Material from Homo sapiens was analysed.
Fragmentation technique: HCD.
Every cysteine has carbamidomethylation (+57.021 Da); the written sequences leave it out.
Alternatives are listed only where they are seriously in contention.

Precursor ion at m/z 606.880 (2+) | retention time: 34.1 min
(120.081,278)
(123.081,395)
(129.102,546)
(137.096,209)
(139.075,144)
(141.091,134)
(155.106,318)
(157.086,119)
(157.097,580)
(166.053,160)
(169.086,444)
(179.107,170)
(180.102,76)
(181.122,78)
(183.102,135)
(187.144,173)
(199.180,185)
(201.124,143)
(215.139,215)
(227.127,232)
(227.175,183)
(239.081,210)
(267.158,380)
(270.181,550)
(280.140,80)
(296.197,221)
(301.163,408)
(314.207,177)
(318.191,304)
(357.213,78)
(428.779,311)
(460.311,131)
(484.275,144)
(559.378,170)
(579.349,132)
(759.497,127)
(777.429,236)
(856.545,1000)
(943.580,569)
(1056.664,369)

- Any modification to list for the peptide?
  Yes. On the peptide: carbamylation on the N-terminus.

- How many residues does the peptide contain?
  It has 11 residues.

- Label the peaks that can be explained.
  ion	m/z
y8	856.545
b1	157.097
y9	943.580
b2	270.181
a1	129.102
y10	1056.664
y8²⁺	428.779
SIL-H2O internal	296.197
IL-CO internal	199.180
IL internal	227.175
SIL internal	314.207
y5	559.378
PTVVS internal	484.275
LS internal	201.124
y4	460.311
y7	759.497
b3	357.213

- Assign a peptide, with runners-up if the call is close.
  [+43.0058]-ILSPTVVSILK 0.99